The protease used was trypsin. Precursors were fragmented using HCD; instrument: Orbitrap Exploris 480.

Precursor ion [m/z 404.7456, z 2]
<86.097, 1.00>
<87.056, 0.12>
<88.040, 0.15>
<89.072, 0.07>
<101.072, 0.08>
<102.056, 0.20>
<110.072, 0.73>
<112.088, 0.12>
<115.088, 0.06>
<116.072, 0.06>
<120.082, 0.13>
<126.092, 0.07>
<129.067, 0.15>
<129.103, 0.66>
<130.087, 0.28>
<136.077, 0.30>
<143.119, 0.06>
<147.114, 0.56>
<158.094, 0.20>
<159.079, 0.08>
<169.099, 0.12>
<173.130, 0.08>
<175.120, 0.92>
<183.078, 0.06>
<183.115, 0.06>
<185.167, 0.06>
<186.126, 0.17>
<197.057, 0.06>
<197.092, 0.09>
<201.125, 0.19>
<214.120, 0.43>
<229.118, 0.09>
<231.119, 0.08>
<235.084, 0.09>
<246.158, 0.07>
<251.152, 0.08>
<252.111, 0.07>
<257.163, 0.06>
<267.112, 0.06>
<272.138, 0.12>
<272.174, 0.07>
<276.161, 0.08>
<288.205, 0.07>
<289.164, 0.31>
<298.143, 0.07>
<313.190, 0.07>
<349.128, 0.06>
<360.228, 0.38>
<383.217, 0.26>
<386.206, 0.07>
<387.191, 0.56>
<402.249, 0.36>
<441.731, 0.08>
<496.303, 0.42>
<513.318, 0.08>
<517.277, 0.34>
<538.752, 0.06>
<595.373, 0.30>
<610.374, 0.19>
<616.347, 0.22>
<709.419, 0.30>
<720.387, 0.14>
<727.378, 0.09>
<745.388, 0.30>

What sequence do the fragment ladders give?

The precursor sits at m/z 404.7456 with charge 2+, so the neutral mass is 807.477 Da.

y ladder as read from the C-terminus, with water plus a proton (19.018) as the base:
y1 175.120: +156.102 = R
y2 246.158: +71.038 = A
y3 383.217: +137.059 = H
y4 496.303: +113.086 = L/I
y5 595.373: +99.070 = V
y6 709.419: +114.046 = N
Subtracting the last y ion from MH+: 99.06 = V

Stepping through the b ions from the N-terminus, beginning from a proton (1.007):
b2 214.120: +213.113 = a mass that would fit G + R, or N + V
b3 313.190: +99.070 = V

The matching peptide is VNVIHAR; 807.472 Da is its calculated mass. These steps cannot tell L from I.

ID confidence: 0.99
Ions assigned: 175.120 -> y1, 246.158 -> y2, 383.217 -> y3, 496.303 -> y4, 595.373 -> y5, 709.419 -> y6, 214.120 -> b2, 313.190 -> b3, 158.094 -> y1-NH3, 197.092 -> b2-NH3, 186.126 -> a2, 251.152 -> internal IH, 86.097 -> immonium L/I, 87.056 -> immonium N, 110.072 -> immonium H, 112.088 -> immonium R-NH3
Probable second peptide in the scan: TNNHEVDLNR (3+), giving 289.164 -> y2, 402.249 -> y3, 517.277 -> y4, 616.347 -> y5, 745.388 -> y6